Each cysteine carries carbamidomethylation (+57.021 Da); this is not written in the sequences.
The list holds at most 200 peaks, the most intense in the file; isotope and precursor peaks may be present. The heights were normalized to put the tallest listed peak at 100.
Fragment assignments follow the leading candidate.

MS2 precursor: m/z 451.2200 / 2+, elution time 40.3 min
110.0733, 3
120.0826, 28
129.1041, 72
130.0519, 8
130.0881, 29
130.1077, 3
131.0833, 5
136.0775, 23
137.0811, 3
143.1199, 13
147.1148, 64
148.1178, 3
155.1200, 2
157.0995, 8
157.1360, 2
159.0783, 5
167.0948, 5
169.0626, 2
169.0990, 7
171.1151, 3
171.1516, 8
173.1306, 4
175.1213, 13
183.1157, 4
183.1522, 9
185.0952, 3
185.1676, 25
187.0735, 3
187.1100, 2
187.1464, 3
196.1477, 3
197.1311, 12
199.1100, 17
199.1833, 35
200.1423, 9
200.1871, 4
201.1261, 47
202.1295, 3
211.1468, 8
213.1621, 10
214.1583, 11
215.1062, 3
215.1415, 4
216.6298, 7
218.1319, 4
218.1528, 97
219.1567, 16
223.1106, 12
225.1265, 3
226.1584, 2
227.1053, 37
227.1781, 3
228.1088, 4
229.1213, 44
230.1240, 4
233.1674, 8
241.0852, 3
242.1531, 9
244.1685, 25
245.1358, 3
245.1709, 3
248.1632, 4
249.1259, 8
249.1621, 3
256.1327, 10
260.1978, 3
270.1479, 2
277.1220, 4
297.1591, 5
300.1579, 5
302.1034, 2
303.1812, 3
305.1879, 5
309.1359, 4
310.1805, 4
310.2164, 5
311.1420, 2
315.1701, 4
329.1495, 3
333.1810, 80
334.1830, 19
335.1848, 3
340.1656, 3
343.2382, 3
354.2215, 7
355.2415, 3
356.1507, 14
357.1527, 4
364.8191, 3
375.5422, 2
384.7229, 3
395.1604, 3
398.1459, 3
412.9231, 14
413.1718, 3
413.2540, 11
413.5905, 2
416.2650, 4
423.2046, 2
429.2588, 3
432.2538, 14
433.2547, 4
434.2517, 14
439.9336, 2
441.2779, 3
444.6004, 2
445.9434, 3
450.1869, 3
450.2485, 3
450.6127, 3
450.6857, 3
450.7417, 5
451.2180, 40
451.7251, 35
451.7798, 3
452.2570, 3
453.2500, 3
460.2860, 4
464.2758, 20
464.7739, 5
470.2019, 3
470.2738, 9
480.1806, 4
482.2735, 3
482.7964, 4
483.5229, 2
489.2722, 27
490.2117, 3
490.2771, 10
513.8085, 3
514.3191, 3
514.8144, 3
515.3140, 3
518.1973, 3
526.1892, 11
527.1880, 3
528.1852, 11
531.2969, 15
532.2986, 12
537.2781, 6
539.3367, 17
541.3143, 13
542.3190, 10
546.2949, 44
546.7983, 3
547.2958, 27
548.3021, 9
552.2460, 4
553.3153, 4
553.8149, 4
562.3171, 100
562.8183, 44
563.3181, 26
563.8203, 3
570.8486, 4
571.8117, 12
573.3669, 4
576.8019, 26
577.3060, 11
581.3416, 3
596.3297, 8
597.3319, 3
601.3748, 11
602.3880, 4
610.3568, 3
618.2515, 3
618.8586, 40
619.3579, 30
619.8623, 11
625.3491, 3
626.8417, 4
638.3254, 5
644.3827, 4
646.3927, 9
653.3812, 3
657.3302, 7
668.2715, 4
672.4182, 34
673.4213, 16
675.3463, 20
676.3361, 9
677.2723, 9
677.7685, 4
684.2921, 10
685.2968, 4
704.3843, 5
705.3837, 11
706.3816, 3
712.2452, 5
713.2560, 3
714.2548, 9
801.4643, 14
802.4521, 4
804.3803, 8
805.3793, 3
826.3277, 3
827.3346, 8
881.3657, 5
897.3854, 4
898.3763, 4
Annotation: y(1)-H2O at 129.1041, y(1)-NH3 at 130.0881, y(1)-H2O 13C at 130.1077, y(1) at 147.1148, y(1) 13C at 148.1178, a(2) at 199.1100, y(2)-H2O at 200.1423, y(2)-NH3 at 201.1261, y(2)-NH3 13C at 202.1295, y(4) 2+ at 216.6298, y(2) at 218.1528, y(2) 13C at 219.1567, b(2) at 227.1053, b(2) 13C at 228.1088, y(3)-H2O at 315.1701, internal-GGVD at 329.1495, y(3) at 333.1810, y(3) 13C at 334.1830, y(3) 13C2 at 335.1848, b(3) at 356.1507, b(3) 13C at 357.1527, b(4)-H2O at 395.1604, b(4) at 413.1718, y(4) at 432.2538, y(4) 13C at 433.2547, y(5) at 489.2722, y(5) 13C at 490.2771, y(6) at 546.2949, y(6) 13C at 547.2958, y(6) 13C2 at 548.3021, y(7)-H2O at 657.3302, b(7) at 684.2921, b(7) 13C at 685.2968, y(8) at 804.3803, y(8) 13C at 805.3793
Likeliest peptide: PEEGGVDAK (0.99)
PTMs: none | Formula: C37H60N10O16 | Error: +7.3 ppm | Cleavages seen: 8 of 8 | Protein: Zinc finger C3HC-type protein 1 (ZC3HC1, Q86WB0) | Measured neutral mass: 900.425 Da

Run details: Origin (species): Homo sapiens. Tandem mass spectra were obtained by HCD.